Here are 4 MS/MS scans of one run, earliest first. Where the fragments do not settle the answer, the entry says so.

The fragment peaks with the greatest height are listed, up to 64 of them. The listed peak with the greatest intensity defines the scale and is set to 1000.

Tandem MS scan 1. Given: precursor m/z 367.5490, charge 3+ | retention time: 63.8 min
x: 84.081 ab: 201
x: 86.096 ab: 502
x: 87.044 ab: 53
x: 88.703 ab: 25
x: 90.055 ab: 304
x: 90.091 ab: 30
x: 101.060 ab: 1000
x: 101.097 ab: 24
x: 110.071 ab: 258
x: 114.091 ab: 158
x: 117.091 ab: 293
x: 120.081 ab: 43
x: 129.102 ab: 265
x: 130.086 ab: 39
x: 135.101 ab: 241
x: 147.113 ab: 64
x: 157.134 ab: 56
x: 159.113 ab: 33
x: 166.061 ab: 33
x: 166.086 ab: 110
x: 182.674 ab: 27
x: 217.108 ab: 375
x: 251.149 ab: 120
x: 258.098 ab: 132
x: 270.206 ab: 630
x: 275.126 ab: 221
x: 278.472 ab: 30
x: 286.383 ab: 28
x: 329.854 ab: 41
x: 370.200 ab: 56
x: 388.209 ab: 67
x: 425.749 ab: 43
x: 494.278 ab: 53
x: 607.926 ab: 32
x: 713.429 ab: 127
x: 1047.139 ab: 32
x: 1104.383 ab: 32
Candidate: IHHPNLNKK - confident, 98%
Peak assignments:
x: 84.081 ab: 201 assignment: immonium K-NH3
x: 86.096 ab: 502 assignment: immonium L/I
x: 87.044 ab: 53 assignment: n/a
x: 88.703 ab: 25 assignment: n/a
x: 90.055 ab: 304 assignment: n/a
x: 90.091 ab: 30 assignment: n/a
x: 101.060 ab: 1000 assignment: n/a
x: 101.097 ab: 24 assignment: n/a
x: 110.071 ab: 258 assignment: immonium H
x: 114.091 ab: 158 assignment: n/a
x: 117.091 ab: 293 assignment: n/a
x: 120.081 ab: 43 assignment: n/a
x: 129.102 ab: 265 assignment: y1-H2O
x: 130.086 ab: 39 assignment: y1-NH3
x: 135.101 ab: 241 assignment: n/a
x: 147.113 ab: 64 assignment: y1
x: 157.134 ab: 56 assignment: n/a
x: 159.113 ab: 33 assignment: n/a
x: 166.061 ab: 33 assignment: n/a
x: 166.086 ab: 110 assignment: n/a
x: 182.674 ab: 27 assignment: n/a
x: 217.108 ab: 375 assignment: n/a
x: 251.149 ab: 120 assignment: b2
x: 258.098 ab: 132 assignment: n/a
x: 270.206 ab: 630 assignment: n/a
x: 275.126 ab: 221 assignment: n/a
x: 278.472 ab: 30 assignment: n/a
x: 286.383 ab: 28 assignment: n/a
x: 329.854 ab: 41 assignment: y8^3
x: 370.200 ab: 56 assignment: b3-H2O
x: 388.209 ab: 67 assignment: b3
x: 425.749 ab: 43 assignment: y7^2
x: 494.278 ab: 53 assignment: y8^2
x: 607.926 ab: 32 assignment: n/a
x: 713.429 ab: 127 assignment: y6
x: 1047.139 ab: 32 assignment: n/a
x: 1104.383 ab: 32 assignment: n/a

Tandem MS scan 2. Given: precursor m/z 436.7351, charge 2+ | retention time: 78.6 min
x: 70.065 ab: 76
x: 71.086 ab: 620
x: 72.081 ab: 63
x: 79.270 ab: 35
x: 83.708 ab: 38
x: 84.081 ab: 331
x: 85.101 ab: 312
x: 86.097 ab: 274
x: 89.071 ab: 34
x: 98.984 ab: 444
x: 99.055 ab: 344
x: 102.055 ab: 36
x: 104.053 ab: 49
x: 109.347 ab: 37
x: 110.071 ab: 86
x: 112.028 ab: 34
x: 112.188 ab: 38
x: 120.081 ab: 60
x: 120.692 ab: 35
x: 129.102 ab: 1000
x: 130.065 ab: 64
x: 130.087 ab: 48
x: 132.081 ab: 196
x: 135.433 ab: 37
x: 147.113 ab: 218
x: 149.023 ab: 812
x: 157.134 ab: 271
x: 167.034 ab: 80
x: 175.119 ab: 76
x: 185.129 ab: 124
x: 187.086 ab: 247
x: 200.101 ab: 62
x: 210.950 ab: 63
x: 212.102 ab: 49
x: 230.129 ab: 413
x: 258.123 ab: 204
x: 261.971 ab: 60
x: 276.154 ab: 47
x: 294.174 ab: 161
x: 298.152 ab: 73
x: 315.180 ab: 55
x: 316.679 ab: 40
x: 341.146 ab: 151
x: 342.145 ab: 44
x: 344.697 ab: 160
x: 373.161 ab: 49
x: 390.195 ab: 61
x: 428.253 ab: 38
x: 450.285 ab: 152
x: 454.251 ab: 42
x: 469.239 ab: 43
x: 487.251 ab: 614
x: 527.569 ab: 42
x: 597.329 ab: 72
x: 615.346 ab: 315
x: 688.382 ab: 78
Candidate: AWKPNEK - probable, 95%
Peak assignments:
x: 70.065 ab: 76 assignment: immonium P
x: 71.086 ab: 620 assignment: n/a
x: 72.081 ab: 63 assignment: n/a
x: 79.270 ab: 35 assignment: n/a
x: 83.708 ab: 38 assignment: n/a
x: 84.081 ab: 331 assignment: immonium K-NH3
x: 85.101 ab: 312 assignment: n/a
x: 86.097 ab: 274 assignment: n/a
x: 89.071 ab: 34 assignment: n/a
x: 98.984 ab: 444 assignment: n/a
x: 99.055 ab: 344 assignment: n/a
x: 102.055 ab: 36 assignment: immonium E
x: 104.053 ab: 49 assignment: n/a
x: 109.347 ab: 37 assignment: n/a
x: 110.071 ab: 86 assignment: n/a
x: 112.028 ab: 34 assignment: n/a
x: 112.188 ab: 38 assignment: n/a
x: 120.081 ab: 60 assignment: n/a
x: 120.692 ab: 35 assignment: n/a
x: 129.102 ab: 1000 assignment: y1-H2O
x: 130.065 ab: 64 assignment: n/a
x: 130.087 ab: 48 assignment: y1-NH3
x: 132.081 ab: 196 assignment: n/a
x: 135.433 ab: 37 assignment: n/a
x: 147.113 ab: 218 assignment: y1
x: 149.023 ab: 812 assignment: n/a
x: 157.134 ab: 271 assignment: n/a
x: 167.034 ab: 80 assignment: n/a
x: 175.119 ab: 76 assignment: n/a
x: 185.129 ab: 124 assignment: n/a
x: 187.086 ab: 247 assignment: n/a
x: 200.101 ab: 62 assignment: n/a
x: 210.950 ab: 63 assignment: n/a
x: 212.102 ab: 49 assignment: n/a
x: 230.129 ab: 413 assignment: a2
x: 258.123 ab: 204 assignment: b2
x: 261.971 ab: 60 assignment: n/a
x: 276.154 ab: 47 assignment: y2
x: 294.174 ab: 161 assignment: n/a
x: 298.152 ab: 73 assignment: n/a
x: 315.180 ab: 55 assignment: n/a
x: 316.679 ab: 40 assignment: n/a
x: 341.146 ab: 151 assignment: internal-PNE
x: 342.145 ab: 44 assignment: n/a
x: 344.697 ab: 160 assignment: n/a
x: 373.161 ab: 49 assignment: n/a
x: 390.195 ab: 61 assignment: y3
x: 428.253 ab: 38 assignment: n/a
x: 450.285 ab: 152 assignment: n/a
x: 454.251 ab: 42 assignment: n/a
x: 469.239 ab: 43 assignment: y4-H2O
x: 487.251 ab: 614 assignment: y4
x: 527.569 ab: 42 assignment: n/a
x: 597.329 ab: 72 assignment: y5-H2O
x: 615.346 ab: 315 assignment: y5
x: 688.382 ab: 78 assignment: n/a

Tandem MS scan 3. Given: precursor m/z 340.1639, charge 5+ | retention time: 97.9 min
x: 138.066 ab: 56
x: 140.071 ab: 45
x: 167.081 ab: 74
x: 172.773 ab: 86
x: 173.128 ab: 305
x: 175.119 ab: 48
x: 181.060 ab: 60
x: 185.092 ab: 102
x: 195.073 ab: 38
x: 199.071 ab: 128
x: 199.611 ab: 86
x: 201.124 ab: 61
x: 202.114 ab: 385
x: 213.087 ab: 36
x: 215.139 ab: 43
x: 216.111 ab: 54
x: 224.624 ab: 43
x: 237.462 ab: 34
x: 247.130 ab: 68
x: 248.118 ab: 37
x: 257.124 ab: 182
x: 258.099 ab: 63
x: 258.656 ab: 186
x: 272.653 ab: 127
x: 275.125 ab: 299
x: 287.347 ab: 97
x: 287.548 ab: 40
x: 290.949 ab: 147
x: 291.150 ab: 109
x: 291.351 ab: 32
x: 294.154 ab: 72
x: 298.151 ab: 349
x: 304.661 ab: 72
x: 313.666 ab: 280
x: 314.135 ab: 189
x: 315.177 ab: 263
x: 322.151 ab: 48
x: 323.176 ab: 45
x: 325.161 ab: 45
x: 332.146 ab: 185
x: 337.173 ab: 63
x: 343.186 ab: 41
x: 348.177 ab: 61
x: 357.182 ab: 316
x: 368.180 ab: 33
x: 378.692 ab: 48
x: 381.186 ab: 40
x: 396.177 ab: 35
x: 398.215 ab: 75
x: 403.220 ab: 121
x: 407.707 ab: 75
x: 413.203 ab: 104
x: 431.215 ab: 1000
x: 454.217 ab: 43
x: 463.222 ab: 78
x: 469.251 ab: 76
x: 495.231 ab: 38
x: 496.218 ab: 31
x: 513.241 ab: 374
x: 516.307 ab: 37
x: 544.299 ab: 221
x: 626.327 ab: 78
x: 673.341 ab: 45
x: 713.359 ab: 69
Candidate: no peptide assigned

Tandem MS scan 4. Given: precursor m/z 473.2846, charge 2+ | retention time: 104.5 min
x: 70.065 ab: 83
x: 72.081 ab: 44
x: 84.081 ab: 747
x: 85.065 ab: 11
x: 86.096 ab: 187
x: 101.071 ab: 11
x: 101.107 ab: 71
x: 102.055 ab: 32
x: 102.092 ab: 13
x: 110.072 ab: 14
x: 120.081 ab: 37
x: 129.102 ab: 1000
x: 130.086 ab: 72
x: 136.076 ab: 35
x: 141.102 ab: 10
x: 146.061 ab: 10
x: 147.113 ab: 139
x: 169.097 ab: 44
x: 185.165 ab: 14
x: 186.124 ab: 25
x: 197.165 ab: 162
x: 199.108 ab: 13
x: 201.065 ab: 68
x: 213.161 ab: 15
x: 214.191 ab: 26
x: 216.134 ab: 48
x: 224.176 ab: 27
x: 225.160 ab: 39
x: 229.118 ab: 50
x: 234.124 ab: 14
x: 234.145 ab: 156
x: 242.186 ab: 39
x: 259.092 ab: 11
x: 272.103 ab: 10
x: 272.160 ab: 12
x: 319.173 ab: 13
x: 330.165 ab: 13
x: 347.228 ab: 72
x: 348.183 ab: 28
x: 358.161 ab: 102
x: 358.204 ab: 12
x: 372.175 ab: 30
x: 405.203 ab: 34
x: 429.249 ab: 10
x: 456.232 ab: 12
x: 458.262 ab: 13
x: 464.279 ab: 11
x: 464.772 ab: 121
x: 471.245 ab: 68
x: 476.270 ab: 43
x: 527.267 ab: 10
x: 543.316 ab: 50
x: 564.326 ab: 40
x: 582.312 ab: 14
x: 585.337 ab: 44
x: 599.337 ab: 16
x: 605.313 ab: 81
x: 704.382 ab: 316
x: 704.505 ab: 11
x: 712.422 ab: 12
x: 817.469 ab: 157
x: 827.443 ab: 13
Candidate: KIVEEISK - confident, 99%
Peak assignments:
x: 70.065 ab: 83 assignment: n/a
x: 72.081 ab: 44 assignment: immonium V
x: 84.081 ab: 747 assignment: immonium K-NH3
x: 85.065 ab: 11 assignment: n/a
x: 86.096 ab: 187 assignment: immonium L/I
x: 101.071 ab: 11 assignment: n/a
x: 101.107 ab: 71 assignment: a1
x: 102.055 ab: 32 assignment: immonium E
x: 102.092 ab: 13 assignment: n/a
x: 110.072 ab: 14 assignment: n/a
x: 120.081 ab: 37 assignment: n/a
x: 129.102 ab: 1000 assignment: y1-H2O
x: 130.086 ab: 72 assignment: y1-NH3
x: 136.076 ab: 35 assignment: n/a
x: 141.102 ab: 10 assignment: n/a
x: 146.061 ab: 10 assignment: n/a
x: 147.113 ab: 139 assignment: y1
x: 169.097 ab: 44 assignment: n/a
x: 185.165 ab: 14 assignment: n/a
x: 186.124 ab: 25 assignment: n/a
x: 197.165 ab: 162 assignment: n/a
x: 199.108 ab: 13 assignment: n/a
x: 201.065 ab: 68 assignment: n/a
x: 213.161 ab: 15 assignment: n/a
x: 214.191 ab: 26 assignment: a2
x: 216.134 ab: 48 assignment: y2-H2O
x: 224.176 ab: 27 assignment: b2-H2O
x: 225.160 ab: 39 assignment: b2-NH3
x: 229.118 ab: 50 assignment: n/a
x: 234.124 ab: 14 assignment: n/a
x: 234.145 ab: 156 assignment: y2
x: 242.186 ab: 39 assignment: b2
x: 259.092 ab: 11 assignment: n/a
x: 272.103 ab: 10 assignment: n/a
x: 272.160 ab: 12 assignment: n/a
x: 319.173 ab: 13 assignment: n/a
x: 330.165 ab: 13 assignment: internal-EIS
x: 347.228 ab: 72 assignment: y3
x: 348.183 ab: 28 assignment: n/a
x: 358.161 ab: 102 assignment: internal-VEE
x: 358.204 ab: 12 assignment: n/a
x: 372.175 ab: 30 assignment: internal-EEI
x: 405.203 ab: 34 assignment: n/a
x: 429.249 ab: 10 assignment: n/a
x: 456.232 ab: 12 assignment: n/a
x: 458.262 ab: 13 assignment: y4-H2O
x: 464.279 ab: 11 assignment: precursor-H2O^2
x: 464.772 ab: 121 assignment: precursor-NH3^2
x: 471.245 ab: 68 assignment: internal-IVEE
x: 476.270 ab: 43 assignment: y4
x: 527.267 ab: 10 assignment: n/a
x: 543.316 ab: 50 assignment: n/a
x: 564.326 ab: 40 assignment: n/a
x: 582.312 ab: 14 assignment: b5-NH3
x: 585.337 ab: 44 assignment: n/a
x: 599.337 ab: 16 assignment: b5
x: 605.313 ab: 81 assignment: y5
x: 704.382 ab: 316 assignment: y6
x: 704.505 ab: 11 assignment: n/a
x: 712.422 ab: 12 assignment: b6
x: 817.469 ab: 157 assignment: y7
x: 827.443 ab: 13 assignment: n/a

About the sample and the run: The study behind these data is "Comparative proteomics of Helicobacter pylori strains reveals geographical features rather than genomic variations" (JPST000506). The sample: organism: Helicobacter pylori. Digestion enzyme: trypsin.